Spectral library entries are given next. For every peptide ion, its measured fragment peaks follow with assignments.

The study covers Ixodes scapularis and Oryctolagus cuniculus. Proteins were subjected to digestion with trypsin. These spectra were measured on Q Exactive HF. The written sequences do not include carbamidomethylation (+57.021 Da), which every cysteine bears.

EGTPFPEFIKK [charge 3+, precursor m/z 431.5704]
[98.985,100]
[102.056,13] (a1)
[104.072,7]
[113.072,8]
[120.082,53] (immonium F)
[122.082,69]
[129.103,46] (y1-H2O)
[130.087,15] (y1-NH3)
[136.077,5]
[141.067,7]
[147.114,23] (y1)
[153.103,5]
[159.077,4] (a2)
[169.062,13] (b2-H2O)
[173.130,6]
[175.120,9]
[181.098,16]
[185.166,60]
[187.109,7]
[199.109,10]
[200.141,5]
[201.125,10]
[208.955,32]
[210.952,27]
[213.161,21]
[217.135,73]
[224.105,21]
[227.104,18]
[242.115,6]
[242.188,6]
[245.130,22]
[257.201,5] (y2-H2O)
[268.186,7] (y4 2+)
[270.110,12] (b3-H2O)
[275.210,12] (y2)
[320.922,9]
[321.158,15]
[335.866,10] (y8 3+)
[349.153,14]
[355.073,4]
[363.224,5]
[371.219,5]
[372.230,7] (y6-H2O 2+)
[374.174,16] (int FPE)
[375.237,6]
[381.234,39] (y6 2+)
[388.294,8] (y3)
[433.204,5]
[454.769,13] (y7 2+)
[459.263,8]
[468.228,6]
[487.258,9] (int PEFI)
[496.223,9]
[503.297,6] (y8 2+)
[535.364,18] (y4)
[538.303,20]
[602.268,7]
[615.353,5] (int PEFIK)
[633.366,7]
[646.398,5] (y5-H2O)
[651.387,60]
[664.407,9] (y5)
[715.352,5]
[761.461,52] (y6)
Estimated probability: 99%

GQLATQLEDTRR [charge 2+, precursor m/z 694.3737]
[101.072,3] (immonium Q)
[104.071,14]
[110.072,4]
[115.087,3]
[120.082,20]
[122.082,100]
[127.088,3]
[129.067,3]
[129.103,22]
[130.087,3]
[136.076,13]
[138.056,3]
[141.066,3]
[144.064,16]
[147.114,4]
[158.094,3] (a2)
[169.062,9] (b2-NH3)
[169.098,15]
[175.120,34] (y1)
[186.089,29] (b2)
[186.124,3]
[187.071,3]
[187.109,3]
[201.125,4]
[216.100,3]
[233.167,22]
[249.161,4]
[268.168,17]
[276.168,6]
[294.953,11]
[299.173,13] (b3)
[308.092,17]
[309.158,9]
[327.168,4]
[338.188,4]
[343.205,3]
[352.055,4]
[355.200,4]
[384.193,4]
[420.219,3]
[426.235,3]
[432.271,18] (y3)
[509.773,3] (y8 2+)
[536.276,11]
[564.279,3]
[580.274,8]
[601.836,7] (y10 2+)
[659.320,8] (y5-NH3)
[672.361,11]
[676.349,3] (y5)
[685.368,13] (prec-H2O 2+)
[685.867,13] (prec-NH3 2+)
[696.329,23]
[708.339,3]
[772.399,3] (y6-NH3)
[920.643,4]
[958.494,3]
[1001.503,10] (y8-NH3)
[1072.553,8] (y9-NH3)
[1109.482,3]
[1125.490,3]
[1126.496,3]
[1213.636,3] (b11)
[1231.640,4]
Estimated probability: 99%

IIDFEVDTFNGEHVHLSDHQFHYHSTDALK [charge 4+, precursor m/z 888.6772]
[249.125,18] (int TF)
[260.199,15] (y2)
[263.104,60] (int DF)
[277.120,39] (int FE)
[308.092,20]
[331.236,51] (y3)
[342.205,87] (b3)
[376.191,19] (int IDF)
[392.148,100] (int DFE)
[461.280,15]
[491.216,26] (int DFEV)
[505.236,30] (int IDFE)
[547.311,15] (y5)
[618.318,14] (b5)
[634.345,30] (y6)
[742.366,48] (y12 2+)
[771.406,38] (y7)
[843.404,20] (y14 2+)
[870.455,24]
[872.399,15]
[874.422,15]
[876.129,51]
[883.403,14]
[884.793,22]
[890.448,68]
[890.795,18]
[890.911,14]
[900.411,23]
[901.759,14]
[907.431,19] (y23 3+)
[912.434,19]
[934.461,32] (y8)
[940.103,20]
[945.784,29] (y24 3+)
[959.451,13] (y16-H2O 2+)
[962.460,17]
[968.466,25] (y16 2+)
[968.966,37] (b17-NH3 2+)
[973.458,24] (b24 3+)
[978.794,26] (y25 3+)
[989.445,13]
[1011.494,12]
[1016.145,14]
[1018.497,17]
[1070.833,14] (y27 3+)
[1071.519,47] (y9)
[1086.534,18] (y18 2+)
[1087.021,18]
[1098.498,15]
[1103.493,19]
[1109.183,29] (y28 3+)
[1136.500,18]
[1179.556,15] (y20 2+)
[1218.604,25] (y10)
[1220.594,13]
[1236.588,14] (y21 2+)
[1237.585,24]
[1310.625,20]
[1352.623,13]
[1360.645,19] (y23 2+)
[1391.625,12]
[1418.167,14] (y24 2+)
[1418.662,34] (y24 2+ 13C)
[1483.713,21] (y12)
Estimated probability: 99%

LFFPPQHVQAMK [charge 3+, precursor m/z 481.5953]
[101.072,1] (immonium Q)
[103.055,2]
[104.072,11]
[110.072,4] (immonium H)
[120.082,59] (immonium F)
[122.082,100]
[129.103,9] (y1-H2O)
[130.087,6] (y1-NH3)
[136.077,5]
[143.119,4]
[147.114,7] (y1)
[175.120,4]
[217.135,8] (int FP-CO)
[226.120,3] (int PQ)
[233.167,35] (a2)
[242.187,1]
[245.130,3] (int FP)
[253.168,1]
[261.162,11] (b2)
[267.151,3]
[337.016,1]
[344.185,3]
[349.192,2] (y3)
[352.027,1]
[379.026,1]
[379.704,5]
[380.022,5]
[404.058,2]
[422.072,8]
[426.220,2]
[448.281,1]
[460.235,2] (int PPQH)
[466.062,1]
[469.750,7] (y8 2+)
[475.246,1] (b8-NH3 2+)
[477.253,2] (y4)
[483.759,8] (b8 2+)
[489.274,1]
[518.278,20] (y9 2+)
[561.364,2]
[576.317,3] (y5)
[620.355,2]
[661.350,2] (int PQHVQA)
[695.384,2]
[702.385,5]
[713.379,5] (y6)
[758.400,2]
[792.387,2]
[841.445,1] (y7)
[938.493,11] (y8)
[1036.539,1]
Estimated probability: 99%